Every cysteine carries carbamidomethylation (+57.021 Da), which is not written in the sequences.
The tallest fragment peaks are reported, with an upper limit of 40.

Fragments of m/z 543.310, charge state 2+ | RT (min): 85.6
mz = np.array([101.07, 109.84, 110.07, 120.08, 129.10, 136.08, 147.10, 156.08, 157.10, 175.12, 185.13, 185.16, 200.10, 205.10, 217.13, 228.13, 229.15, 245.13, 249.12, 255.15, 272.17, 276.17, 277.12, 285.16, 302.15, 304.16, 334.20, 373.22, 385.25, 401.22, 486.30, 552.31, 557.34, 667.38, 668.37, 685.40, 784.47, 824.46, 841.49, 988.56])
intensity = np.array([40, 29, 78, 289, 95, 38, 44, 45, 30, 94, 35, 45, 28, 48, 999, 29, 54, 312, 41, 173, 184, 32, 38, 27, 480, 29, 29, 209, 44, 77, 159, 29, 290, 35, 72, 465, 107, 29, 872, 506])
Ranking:
* PFLGGLQTPR, possible
* PFGLGLQTPR, possible
Precursor neutral mass: 1084.605 Da
Annotated peaks (best match): a2+ (217.13) | y8+ (841.49) | y9+ (988.56) | b2+ (245.13) | imm. F (120.08) | y3+ (373.22) | y2+ (272.17) | y2-NH3+ (255.15) | y1+ (175.12) | imm. Q (101.07) | y8-NH3+ (824.46) | internal LGG (228.13)

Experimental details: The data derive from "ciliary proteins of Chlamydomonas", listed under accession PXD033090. Sample organism: Chlamydomonas reinhardtii. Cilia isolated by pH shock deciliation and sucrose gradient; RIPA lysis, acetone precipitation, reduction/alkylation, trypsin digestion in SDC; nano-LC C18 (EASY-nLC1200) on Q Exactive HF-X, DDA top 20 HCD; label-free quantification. Recorded for this sample: strain: 21gr (CC-1690, mt+); genotype: wild type; material: cilia. Digestion enzyme: trypsin. Ions fragmented via HCD.